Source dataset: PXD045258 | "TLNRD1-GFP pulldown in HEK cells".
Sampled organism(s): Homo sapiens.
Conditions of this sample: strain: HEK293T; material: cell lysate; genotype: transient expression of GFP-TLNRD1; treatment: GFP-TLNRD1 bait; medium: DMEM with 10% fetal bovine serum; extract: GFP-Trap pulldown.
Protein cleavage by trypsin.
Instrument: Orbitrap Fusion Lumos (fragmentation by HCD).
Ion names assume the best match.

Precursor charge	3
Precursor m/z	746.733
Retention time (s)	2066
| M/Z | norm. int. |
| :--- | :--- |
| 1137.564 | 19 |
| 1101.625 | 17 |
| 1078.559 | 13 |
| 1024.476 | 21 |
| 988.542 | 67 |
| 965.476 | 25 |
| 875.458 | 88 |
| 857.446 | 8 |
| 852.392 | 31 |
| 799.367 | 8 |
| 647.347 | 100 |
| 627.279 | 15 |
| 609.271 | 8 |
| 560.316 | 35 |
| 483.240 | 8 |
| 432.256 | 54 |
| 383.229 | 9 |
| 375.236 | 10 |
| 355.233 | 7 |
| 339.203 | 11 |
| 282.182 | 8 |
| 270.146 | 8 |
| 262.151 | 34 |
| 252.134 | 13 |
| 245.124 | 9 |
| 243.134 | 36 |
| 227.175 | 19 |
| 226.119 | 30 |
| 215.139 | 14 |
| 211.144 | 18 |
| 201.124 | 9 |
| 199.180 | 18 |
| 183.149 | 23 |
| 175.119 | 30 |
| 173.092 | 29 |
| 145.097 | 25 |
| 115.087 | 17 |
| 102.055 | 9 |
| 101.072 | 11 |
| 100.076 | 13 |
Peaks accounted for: no assignments
Likeliest peptide: unidentified